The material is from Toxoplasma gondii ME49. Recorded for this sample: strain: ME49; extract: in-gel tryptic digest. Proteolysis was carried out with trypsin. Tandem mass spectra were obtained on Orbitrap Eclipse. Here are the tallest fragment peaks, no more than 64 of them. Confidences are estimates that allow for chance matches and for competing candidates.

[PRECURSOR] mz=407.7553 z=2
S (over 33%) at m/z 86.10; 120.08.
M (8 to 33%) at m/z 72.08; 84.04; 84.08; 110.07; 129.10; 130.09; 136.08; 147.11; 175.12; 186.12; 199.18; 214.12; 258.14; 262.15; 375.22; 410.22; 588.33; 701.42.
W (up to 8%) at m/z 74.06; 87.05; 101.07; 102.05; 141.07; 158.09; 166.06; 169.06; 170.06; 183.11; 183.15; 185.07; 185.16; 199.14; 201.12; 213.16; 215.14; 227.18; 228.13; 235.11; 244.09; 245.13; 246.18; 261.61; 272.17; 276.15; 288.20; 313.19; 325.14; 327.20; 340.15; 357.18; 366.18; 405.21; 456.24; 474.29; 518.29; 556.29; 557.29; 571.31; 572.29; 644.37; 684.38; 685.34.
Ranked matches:
1) LLNVVEK	0.99
Chemical formula: C37H67N9O11
Precursor mass error: +0.1 ppm
Intensity explained: 64%
Bond coverage: 6 of 6
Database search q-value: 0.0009
Protein: 60S ribosomal export protein NMD3 (TGME49_216480, S8EWU8)
Species: Toxoplasma gondii
Observed mass: 813.496 Da
Assigned peaks:
  72.08 imm. V
  84.04 imm. E-H2O
  84.08 imm. K-NH3
  86.10 imm. L/I
  87.05 imm. N
  102.05 imm. E
  129.10 y1-H2O
  130.09 y1-NH3
  147.11 y1
  186.12 int NV-CO
  199.14 int VV
  199.18 a2
  214.12 int NV
  227.18 b2
  228.13 int LN
  258.14 y2-H2O
  276.15 y2
  313.19 int NVV
  327.20 int LNV
  375.22 y3
  474.29 y4
  571.31 y5-NH3
  588.33 y5
  701.42 y6